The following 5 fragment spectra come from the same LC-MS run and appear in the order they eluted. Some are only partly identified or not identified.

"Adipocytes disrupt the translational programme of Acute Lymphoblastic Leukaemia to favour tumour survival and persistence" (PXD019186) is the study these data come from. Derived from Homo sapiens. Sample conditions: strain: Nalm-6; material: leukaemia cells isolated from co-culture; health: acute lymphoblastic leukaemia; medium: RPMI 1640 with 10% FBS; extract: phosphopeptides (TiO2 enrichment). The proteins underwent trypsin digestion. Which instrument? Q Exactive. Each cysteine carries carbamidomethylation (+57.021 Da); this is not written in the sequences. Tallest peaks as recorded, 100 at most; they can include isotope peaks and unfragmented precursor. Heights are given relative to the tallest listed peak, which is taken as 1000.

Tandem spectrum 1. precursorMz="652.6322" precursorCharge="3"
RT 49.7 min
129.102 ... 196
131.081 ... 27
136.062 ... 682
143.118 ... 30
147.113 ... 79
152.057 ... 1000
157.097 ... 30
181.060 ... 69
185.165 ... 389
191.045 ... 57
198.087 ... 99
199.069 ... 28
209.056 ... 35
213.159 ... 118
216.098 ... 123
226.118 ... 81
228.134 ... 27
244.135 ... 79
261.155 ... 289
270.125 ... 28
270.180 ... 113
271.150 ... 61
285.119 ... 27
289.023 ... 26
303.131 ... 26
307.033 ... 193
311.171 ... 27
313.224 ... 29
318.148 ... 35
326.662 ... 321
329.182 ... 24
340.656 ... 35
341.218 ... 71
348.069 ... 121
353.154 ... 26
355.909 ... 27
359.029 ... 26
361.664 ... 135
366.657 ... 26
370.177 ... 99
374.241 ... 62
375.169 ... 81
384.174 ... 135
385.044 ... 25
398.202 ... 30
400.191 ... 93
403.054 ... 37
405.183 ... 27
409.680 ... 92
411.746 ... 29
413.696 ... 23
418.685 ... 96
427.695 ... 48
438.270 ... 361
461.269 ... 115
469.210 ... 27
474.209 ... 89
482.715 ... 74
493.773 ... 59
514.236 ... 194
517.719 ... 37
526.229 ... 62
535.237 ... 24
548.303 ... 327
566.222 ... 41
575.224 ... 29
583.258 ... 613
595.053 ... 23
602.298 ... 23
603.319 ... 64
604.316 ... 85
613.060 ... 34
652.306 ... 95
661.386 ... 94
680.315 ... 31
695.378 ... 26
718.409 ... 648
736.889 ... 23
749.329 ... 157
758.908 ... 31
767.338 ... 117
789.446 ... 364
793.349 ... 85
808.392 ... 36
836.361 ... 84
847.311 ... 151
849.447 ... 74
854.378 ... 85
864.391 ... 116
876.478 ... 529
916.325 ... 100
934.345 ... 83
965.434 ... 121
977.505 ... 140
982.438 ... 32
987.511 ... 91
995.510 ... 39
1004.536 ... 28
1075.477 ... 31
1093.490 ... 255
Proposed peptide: NRENS[Phospho]PSSQSAGLSSINK (very high)
Peak labels: 718.409: y7, 583.258: b5-H3PO4, 876.478: y9, 789.446: y8, 548.303: y5, 261.155: y2, 129.102: y1-H2O, 514.236: b4, 847.311: b7-H2O, 384.174: b7-H3PO4++, 216.098: int SAG, 767.338: b7-H3PO4, 461.269: y4, 198.087: int SAG-H2O, 661.386: y6, 400.191: b3, 987.511: y10-NH3, 854.378: b8-H3PO4, 934.345: b8-H2O, 147.113: y1, 374.241: y3, 271.150: b2, 427.695: b8-H3PO4++, 340.656: b6-H3PO4++, 982.438: b9-H3PO4, 680.315: b6-H3PO4, 575.224: b10-H2O++, 1004.536: y10, 285.119: int SSQ-H2O, 131.081: y2++, 303.131: int SSQ, 535.237: b10-H3PO4++, 329.182: int SAGL

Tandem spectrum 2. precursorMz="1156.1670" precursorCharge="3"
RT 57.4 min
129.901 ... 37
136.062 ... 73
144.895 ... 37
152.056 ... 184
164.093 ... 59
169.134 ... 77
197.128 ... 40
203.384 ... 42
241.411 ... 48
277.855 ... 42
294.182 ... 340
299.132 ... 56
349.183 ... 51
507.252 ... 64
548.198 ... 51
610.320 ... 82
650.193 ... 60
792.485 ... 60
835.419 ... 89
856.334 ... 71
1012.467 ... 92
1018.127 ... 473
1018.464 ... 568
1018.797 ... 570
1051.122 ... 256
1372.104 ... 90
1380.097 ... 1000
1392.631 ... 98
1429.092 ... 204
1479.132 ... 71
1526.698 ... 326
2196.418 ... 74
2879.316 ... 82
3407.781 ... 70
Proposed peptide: TSQPPVPQGEAEEDS[Phospho]QGKEGPSGSGDSQLSASSR (low); TSQPPVPQGEAEEDSQGKEGPSGS[Phospho]GDSQLSASSR (very low)
The fragments leave the site open.
Peak labels (best match): 1380.097: y28-H3PO4++, 294.182: int PPV, 1526.698: y31-H3PO4++, 1429.092: y28++, 1392.631: y15, 610.320: b6, 169.134: int PV-CO, 507.252: y5, 299.132: b3-H2O, 349.183: y3, 197.128: int PV

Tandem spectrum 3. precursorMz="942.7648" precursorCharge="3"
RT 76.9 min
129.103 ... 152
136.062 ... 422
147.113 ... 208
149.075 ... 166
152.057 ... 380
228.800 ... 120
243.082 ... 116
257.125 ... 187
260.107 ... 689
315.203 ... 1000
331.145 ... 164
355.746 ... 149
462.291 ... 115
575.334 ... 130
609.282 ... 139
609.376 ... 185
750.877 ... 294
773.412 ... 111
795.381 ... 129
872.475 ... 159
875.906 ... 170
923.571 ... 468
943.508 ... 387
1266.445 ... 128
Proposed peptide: MQAGQISVQSS[Phospho]EPSS[Phospho]PEPGKVNIPAK (very low); MQAGQIS[Phospho]VQSSEPSS[Phospho]PEPGKVNIPAK (very low); MQAGQISVQS[Phospho]SEPSS[Phospho]PEPGKVNIPAK (very low); MQAGQISVQSS[Phospho]EPS[Phospho]SPEPGKVNIPAK (very low)
The fragments leave the site open.
Peak labels (best match): 315.203: y3, 260.107: b2, 923.571: y9, 750.877: y14++, 147.113: y1, 257.125: int QAG, 609.376: int PGKVNI, 331.145: b3, 129.103: y1-H2O, 575.334: y11++, 243.082: b2-NH3, 462.291: y9++

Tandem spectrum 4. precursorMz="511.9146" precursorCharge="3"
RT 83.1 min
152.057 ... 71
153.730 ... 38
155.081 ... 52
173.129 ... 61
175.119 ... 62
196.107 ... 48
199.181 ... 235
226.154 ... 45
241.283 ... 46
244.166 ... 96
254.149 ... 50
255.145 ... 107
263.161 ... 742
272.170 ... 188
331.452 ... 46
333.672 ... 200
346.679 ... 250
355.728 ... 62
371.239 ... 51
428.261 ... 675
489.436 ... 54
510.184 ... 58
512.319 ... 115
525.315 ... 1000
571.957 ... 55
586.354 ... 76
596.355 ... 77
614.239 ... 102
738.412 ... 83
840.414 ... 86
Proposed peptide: ILNDLS[Phospho]SDAPGVPR (low); ILNDLSS[Phospho]DAPGVPR (very low)
The fragments leave the site open.
Peak labels (best match): 525.315: y5, 263.161: y5++, 428.261: y4, 199.181: a2, 272.170: y2, 255.145: y2-NH3, 840.414: b8-H3PO4, 596.355: y6, 175.119: y1, 155.081: int PG, 371.239: y3, 254.149: int PGV

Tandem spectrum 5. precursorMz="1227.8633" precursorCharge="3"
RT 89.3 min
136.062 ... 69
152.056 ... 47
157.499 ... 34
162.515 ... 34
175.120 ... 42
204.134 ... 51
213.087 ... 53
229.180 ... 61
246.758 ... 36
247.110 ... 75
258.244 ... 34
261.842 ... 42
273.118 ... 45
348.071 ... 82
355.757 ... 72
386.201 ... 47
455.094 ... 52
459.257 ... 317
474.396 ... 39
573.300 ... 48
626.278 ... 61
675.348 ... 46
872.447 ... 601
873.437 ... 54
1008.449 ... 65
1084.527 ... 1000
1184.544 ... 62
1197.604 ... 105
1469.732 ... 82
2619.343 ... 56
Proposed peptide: YT[Phospho]LENKEEGSLS[Phospho]DTEADAVSGQLPDPTTNPSAGK (very low); YT[Phospho]LENKEEGS[Phospho]LSDTEADAVSGQLPDPTTNPSAGK (very low); YTLENKEEGS[Phospho]LS[Phospho]DTEADAVSGQLPDPTTNPSAGK (very low); YT[Phospho]LENKEEGSLSDT[Phospho]EADAVSGQLPDPTTNPSAGK (very low)
The fragments leave the site open.
Peak labels (best match): 1084.527: y11, 872.447: y9, 459.257: y5, 1197.604: y12, 1469.732: y15, 247.110: b2-H3PO4, 626.278: int PDPTTN, 213.087: int PD, 204.134: y2, 573.300: y6, 386.201: int SGQL, 273.118: int SGQ